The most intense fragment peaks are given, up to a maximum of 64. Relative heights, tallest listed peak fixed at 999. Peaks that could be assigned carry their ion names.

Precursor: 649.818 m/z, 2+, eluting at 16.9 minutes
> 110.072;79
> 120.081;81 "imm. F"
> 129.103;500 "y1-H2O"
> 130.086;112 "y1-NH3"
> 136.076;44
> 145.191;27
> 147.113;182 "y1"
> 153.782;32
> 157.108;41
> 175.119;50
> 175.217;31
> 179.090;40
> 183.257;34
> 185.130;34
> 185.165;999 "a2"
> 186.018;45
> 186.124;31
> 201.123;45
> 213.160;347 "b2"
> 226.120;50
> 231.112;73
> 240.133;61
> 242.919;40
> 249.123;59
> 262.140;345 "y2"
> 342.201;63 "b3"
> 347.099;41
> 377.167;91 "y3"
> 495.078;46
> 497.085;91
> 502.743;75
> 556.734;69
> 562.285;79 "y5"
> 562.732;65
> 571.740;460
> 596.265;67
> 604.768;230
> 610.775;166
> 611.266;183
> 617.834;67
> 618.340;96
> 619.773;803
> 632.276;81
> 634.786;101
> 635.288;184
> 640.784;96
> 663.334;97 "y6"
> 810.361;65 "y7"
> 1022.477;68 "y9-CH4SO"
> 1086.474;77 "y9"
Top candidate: LVEFM[Oxidation]TGKDDK
Certainty: confident
Mods: oxidation on M5; Chemical formula: C56H91N13O20S; Theoretical neutral mass: 1297.6224 Da; Intensity explained: 45%; Bonds covered: 8 of 10; Order not fixed by the main ion series: L1-V2, G7-K8

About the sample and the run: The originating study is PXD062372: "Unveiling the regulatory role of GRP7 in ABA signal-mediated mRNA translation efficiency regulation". Material from Arabidopsis thaliana was analysed. The study examines how abscisic acid signalling regulates mRNA translation efficiency in Arabidopsis through the RNA-binding proteins GRP7 and GRP8. In this proteomics part, FLAG-tagged ribosomal protein eL18 was immunoprecipitated from transgenic seedlings to identify ribosome-associated proteins, with wild-type Col-0 seedlings as the negative control. For digestion, trypsin was used. Peptides were fragmented with HCD.